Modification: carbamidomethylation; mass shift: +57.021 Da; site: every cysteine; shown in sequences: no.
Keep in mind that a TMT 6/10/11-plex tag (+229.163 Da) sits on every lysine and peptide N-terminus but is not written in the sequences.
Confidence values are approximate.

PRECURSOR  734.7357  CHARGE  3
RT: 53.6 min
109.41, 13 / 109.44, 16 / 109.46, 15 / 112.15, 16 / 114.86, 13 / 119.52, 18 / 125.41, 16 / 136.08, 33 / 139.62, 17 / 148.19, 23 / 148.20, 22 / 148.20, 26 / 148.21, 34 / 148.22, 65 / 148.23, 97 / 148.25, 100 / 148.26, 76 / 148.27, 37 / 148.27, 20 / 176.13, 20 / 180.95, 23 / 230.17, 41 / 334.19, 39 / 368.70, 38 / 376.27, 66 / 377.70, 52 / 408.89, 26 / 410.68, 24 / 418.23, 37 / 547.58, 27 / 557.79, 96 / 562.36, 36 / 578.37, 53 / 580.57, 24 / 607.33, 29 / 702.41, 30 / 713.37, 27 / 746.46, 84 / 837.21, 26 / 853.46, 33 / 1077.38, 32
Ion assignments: 376.27 y1 +K, 578.37 y3 +TT, 746.46 y5 +PA, 334.19 b4 2+, 377.70 b5 2+ +S, 853.46 b6 +V, 557.79 b8 2+ +FN, 607.33 b9 2+ +V, 368.70 b5-H2O 2+, 418.23 b6-H2O 2+, 230.17 tag ion
Candidates, best first:
1. VNSHSVFNVNEPATTK - 99%
Modifications: only the fixed ones; Error: +0.3 ppm; Cleavages seen: 8 of 15; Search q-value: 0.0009; Organism: Felis catus; Observed mass: 2201.185 Da

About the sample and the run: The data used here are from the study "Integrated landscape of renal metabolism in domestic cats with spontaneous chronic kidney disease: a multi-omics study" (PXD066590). Species of origin: Felis catus. Sample conditions: material: kidney cortex. Protein cleavage by trypsin. The instrument was Orbitrap Fusion Lumos.